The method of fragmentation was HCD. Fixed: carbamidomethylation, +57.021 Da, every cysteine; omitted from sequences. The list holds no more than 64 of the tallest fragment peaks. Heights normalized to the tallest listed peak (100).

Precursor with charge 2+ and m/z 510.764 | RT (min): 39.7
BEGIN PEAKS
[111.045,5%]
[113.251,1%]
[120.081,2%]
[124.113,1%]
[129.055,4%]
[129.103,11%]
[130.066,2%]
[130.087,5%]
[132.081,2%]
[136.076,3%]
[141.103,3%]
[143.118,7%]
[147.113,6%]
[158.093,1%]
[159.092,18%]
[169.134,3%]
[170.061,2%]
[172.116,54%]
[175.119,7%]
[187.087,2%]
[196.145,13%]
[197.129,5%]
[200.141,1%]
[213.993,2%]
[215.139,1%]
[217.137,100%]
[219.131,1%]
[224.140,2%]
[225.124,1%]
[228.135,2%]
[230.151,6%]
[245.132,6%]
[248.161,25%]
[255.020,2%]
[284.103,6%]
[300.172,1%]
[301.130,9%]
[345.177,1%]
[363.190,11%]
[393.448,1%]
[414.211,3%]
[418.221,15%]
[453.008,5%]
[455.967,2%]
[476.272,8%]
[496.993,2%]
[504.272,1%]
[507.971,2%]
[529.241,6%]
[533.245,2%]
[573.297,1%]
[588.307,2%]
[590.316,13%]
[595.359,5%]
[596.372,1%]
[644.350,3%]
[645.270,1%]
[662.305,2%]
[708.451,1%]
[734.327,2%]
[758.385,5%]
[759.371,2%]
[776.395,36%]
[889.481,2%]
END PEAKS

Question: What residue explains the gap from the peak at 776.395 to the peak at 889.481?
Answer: A difference of 113.086 is observed; it matches leucine or isoleucine (L/I), residue mass 113.084.

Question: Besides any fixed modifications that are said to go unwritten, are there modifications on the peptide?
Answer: No reportable modification.

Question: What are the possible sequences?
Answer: MIWNLDTK, 99%

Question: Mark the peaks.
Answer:
- y1-H2O, 129.103
- y1-NH3, 130.087
- y1, 147.113
- imm(W), 159.092
- internal-NL-CO, 200.141
- a2, 217.137
- internal-NL, 228.135
- y2-H2O, 230.151
- b2, 245.132
- y2, 248.161
- internal-IW, 300.172
- internal-WN, 301.130
- y3-H2O, 345.177
- y3, 363.190
- internal-IWN, 414.211
- y4, 476.272
- internal-WNLD, 529.241
- y5, 590.316
- y6-H2O, 758.385
- y6-NH3, 759.371
- y6, 776.395
- y7, 889.481

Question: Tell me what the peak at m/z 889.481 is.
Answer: The m/z 889.481 peak is y7, meaning the last 7 residues (IWNLDTK), charge 1+.

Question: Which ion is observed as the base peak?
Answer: That's a2 at m/z 217.137, in other words the first 2 residues (MI), charge 1+, minus CO.

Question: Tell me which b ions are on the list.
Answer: b2.